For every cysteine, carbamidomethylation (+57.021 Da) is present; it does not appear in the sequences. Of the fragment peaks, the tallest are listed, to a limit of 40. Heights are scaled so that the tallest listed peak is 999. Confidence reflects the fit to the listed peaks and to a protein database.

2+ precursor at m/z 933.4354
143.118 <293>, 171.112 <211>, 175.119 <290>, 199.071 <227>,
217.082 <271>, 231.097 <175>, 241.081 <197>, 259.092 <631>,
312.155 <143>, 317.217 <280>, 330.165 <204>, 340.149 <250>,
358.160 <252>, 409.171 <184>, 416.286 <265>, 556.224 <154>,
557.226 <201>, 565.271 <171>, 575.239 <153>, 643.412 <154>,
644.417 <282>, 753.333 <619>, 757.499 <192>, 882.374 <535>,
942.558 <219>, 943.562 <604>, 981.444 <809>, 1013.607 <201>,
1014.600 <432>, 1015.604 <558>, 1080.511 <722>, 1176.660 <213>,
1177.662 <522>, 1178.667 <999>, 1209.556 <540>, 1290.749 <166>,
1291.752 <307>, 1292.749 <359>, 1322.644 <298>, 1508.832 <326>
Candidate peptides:
1. GIEDELEVVEGMQFDR: 0.99
Modified residues: none
Molecular formula: C79H124N20O30S
Mass error: +2.7 ppm
Explained intensity: 33%
Bond coverage: 9 of 15
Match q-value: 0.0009
Measured neutral mass: 1864.856 Da
Peak identities: 143.118 [a2]; 171.112 [b2]; 175.119 [y1]; 565.271 [y4]; 753.333 [y6]; 882.374 [y7]; 981.444 [y8]; 1080.511 [y9]; 1209.556 [y10]; 1322.644 [y11]
Probably mixed in: EEVSEIYAGEIGAVVGLK (2+, m/z 931.99): 259.092 [b2]; 317.217 [y3]; 358.160 [b3]; 416.286 [y4]; 643.412 [y7]; 942.558 [y10]; 1176.660 [y12]

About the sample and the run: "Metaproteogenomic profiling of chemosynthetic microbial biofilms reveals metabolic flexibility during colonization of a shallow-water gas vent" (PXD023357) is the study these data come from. Experimental condition: organism: microbial mat metagenome (Epsilon- and Gammaproteobacteria); material: filamentous microbial biofilm; setting: shallow-water marine gas vent, about 3 m depth; extract: total protein, Laemmli buffer and urea, in-gel trypsin digest; method: label-free nanoLC-MS/MS, C18, Q Exactive HF, data-dependent acquisition. Protease: trypsin.